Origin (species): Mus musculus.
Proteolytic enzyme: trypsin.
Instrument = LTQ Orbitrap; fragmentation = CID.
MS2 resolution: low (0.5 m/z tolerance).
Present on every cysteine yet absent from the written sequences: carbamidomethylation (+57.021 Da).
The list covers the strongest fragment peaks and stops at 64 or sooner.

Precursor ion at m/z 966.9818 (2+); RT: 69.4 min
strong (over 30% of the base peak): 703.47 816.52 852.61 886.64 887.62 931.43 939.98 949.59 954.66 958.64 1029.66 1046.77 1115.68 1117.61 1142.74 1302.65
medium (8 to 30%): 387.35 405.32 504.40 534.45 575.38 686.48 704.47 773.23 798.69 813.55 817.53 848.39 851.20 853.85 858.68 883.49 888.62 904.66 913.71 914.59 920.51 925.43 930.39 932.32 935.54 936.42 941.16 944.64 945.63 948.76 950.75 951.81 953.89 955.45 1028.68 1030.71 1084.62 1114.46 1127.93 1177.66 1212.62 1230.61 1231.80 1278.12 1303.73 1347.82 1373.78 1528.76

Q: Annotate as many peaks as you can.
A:
  405.32 y3
  504.40 y4
  575.38 y5
  703.47 y6
  816.52 y7
  887.62 y8
  958.64 y9
  1029.66 y10
  1142.74 y11
  1302.65 y12
  1373.78 y13
  1117.61 b11
  1230.61 b12
  1528.76 b15
  686.48 y6-NH3
  1212.62 b12-H2O
  704.47 y6 isotope
  817.53 y7 isotope
  888.62 y8 isotope
  1030.71 y10 isotope
  1231.80 b12 isotope
  1303.73 y12 isotope

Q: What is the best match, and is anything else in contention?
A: LEETSACLAAALQAVEEK 99%

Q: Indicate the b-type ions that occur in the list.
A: b11, b12 and b15.

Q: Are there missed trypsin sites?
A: No missed sites.

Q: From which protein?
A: Caskin-1 (Caskin1, Q6P9K8), residues 1372 to 1389.